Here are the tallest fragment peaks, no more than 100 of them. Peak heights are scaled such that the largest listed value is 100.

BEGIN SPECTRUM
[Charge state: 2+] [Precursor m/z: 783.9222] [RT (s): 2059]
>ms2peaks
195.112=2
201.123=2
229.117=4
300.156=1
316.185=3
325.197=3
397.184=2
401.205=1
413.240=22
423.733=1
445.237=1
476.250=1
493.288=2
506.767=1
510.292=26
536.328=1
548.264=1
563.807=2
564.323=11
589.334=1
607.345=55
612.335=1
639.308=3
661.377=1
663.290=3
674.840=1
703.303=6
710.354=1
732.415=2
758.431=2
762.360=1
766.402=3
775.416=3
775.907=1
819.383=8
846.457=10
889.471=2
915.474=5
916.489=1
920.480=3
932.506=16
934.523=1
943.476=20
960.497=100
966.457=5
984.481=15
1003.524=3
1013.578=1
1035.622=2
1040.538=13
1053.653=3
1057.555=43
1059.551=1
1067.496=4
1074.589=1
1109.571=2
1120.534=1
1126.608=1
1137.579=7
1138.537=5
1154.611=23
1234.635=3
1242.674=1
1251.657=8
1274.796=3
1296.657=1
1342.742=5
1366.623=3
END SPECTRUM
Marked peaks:
316.19,y3+
413.24,y4+
510.29,y5+
607.35,y6+
1003.52,y10+
325.20,b3+
493.29,b5+
564.32,b6+
661.38,b7+
732.42,b8+
846.46,b9+
423.73,b9++
960.50,b10+
1057.56,b11+
1154.61,b12+
1251.66,b13+
201.12,y2-H2O+
589.33,y6-H2O+
943.48,b10-NH3+
1137.58,b12-NH3+
1234.64,b13-NH3+
536.33,a6+
932.51,a10+
1126.61,a12+
775.42,parent-NH3++
195.11,internal-PP
397.18,internal-PANN
476.25,internal-PPPPS
Leading candidate: APRPAAPANNPPPPSL
Conf.: almost certain, 99%
Formula: C70H111N21O20
Monoisotopic mass: 1565.8314 Da
Matched intensity: 75%
Source protein: Splicing factor 1 (SF1, Q15637)
Precursor neutral mass: 1565.830 Da
Order not shown by the fragments: A1-R3, P4-A5, P14-L16

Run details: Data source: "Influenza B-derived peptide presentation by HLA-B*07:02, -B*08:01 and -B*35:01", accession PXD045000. The biological source of the sample is Homo sapiens. The sample: strain: C1R.B*07:02; material: B-lymphoblastoid cells; genotype: transfected with HLA-B*07:02; treatment: uninfected; extract: HLA class I peptides immunopurified with W6/32 antibody; fraction: pool 1. The analysis was done without digesting the sample with a protease. The instrument in this experiment was Q Exactive.